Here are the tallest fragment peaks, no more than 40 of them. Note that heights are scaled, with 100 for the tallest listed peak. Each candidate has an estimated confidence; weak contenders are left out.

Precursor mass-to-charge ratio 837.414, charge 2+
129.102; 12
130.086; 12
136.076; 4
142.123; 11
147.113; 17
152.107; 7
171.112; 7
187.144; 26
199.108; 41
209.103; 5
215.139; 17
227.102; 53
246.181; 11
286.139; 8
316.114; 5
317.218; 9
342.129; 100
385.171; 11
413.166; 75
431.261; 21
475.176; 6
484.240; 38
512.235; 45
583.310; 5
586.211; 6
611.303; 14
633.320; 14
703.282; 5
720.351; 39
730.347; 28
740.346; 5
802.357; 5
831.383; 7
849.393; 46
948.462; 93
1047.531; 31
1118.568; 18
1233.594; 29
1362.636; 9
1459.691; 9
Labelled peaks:
129.102	y1-H2O
130.086	y1-NH3
147.113	y1
171.112	int AV
187.144	a2
199.108	int TP
215.139	b2
227.102	int PE
246.181	y2
286.139	int DAV
316.114	int EDA
317.218	y3
342.129	int PED
413.166	int PEDA
431.261	y4
512.235	int PEDAV
611.303	int PEDAVV
633.320	y6
720.351	y7
730.347	y14^2+
831.383	y8-H2O
849.393	y8
948.462	y9
1047.531	y10
1118.568	y11
1233.594	y12
1362.636	y13
1459.691	y14
Candidate sequences:
- LTPEDAVVESSDNAVK - confident, 99%
Modifications: none
Share of listed intensity explained: 88%
Bonds covered: 13 of 15
Protein match: Lipoprotein, may be involved in cell division (VSAL_II0640, B6ERR0)
Position in protein: 65-80

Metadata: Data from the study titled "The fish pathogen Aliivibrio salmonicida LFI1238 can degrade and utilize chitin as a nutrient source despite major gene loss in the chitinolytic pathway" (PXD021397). The sample under study is from Aliivibrio salmonicida LFI1238. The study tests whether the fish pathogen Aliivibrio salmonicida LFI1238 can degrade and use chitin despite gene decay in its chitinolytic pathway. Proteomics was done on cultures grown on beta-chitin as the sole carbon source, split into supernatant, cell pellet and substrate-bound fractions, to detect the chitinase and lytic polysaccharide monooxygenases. The sample: strain: LFI1238; medium: minimal medium with 1% beta-chitin as sole carbon source; time: mid-exponential phase. The enzyme used for digestion was trypsin. Instrument: Q Exactive; fragmentation: HCD.